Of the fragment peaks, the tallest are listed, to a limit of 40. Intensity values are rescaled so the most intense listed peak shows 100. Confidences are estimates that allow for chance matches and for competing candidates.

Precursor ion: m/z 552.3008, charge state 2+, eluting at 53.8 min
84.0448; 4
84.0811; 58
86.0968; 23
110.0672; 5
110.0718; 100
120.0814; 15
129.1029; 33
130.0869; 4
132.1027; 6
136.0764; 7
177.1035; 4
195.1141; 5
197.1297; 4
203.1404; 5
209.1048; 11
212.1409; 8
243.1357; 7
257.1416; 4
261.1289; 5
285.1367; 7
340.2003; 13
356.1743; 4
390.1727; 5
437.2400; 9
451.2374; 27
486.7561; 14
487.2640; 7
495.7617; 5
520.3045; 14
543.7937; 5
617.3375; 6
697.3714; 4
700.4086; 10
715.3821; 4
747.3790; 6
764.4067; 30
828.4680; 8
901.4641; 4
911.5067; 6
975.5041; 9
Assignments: 84.0448: imm(E-H2O), 84.0811: imm(K-NH3), 86.0968: imm(L/I), 110.0718: imm(H), 120.0814: imm(F), 132.1027: y1, 203.1404: y2, 209.1048: internal HA, 212.1409: b2-CH4SO, 243.1357: internal LE, 257.1416: internal FH-CO, 261.1289: internal M(+15.99)L, 285.1367: internal FH, 340.2003: y3, 356.1743: internal FHA, 390.1727: internal M(+15.99)LE, 451.2374: b7^2+, 486.7561: b8^2+, 520.3045: parent-CH4SO^2+, 543.7937: parent-NH3^2+, 617.3375: b5, 697.3714: y6-H2O, 700.4086: b6-CH4SO, 715.3821: y6, 747.3790: b6-NH3, 764.4067: b6, 828.4680: y7, 901.4641: b7, 911.5067: y8-CH4SO, 975.5041: y8
Rank 1: KM(+15.99)LEVFHAI (prob. 99%)
Elemental formula: C51H82N12O13S; Protein match: Coatomer subunit beta (COPB1, P53618); Residues: 441-449; Protein's organism: Homo sapiens; Neutral mass: 1102.587 Da

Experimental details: Species: Homo sapiens. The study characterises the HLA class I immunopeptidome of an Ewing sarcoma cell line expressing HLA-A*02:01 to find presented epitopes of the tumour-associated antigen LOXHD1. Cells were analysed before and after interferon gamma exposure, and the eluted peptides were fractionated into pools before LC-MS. Conditions of this sample: run type: fraction series; strain: SK-N-MC expressing HLA-A*02:01; material: cells; health: Ewing sarcoma; treatment: interferon gamma; dose: 100 IU/mL; time: 24 h; extract: HLA class I peptides (bb7.2 immunoprecipitation); fraction: 6. Measurement was carried out with no protease digestion. Data were collected with HCD fragmentation on Orbitrap Fusion.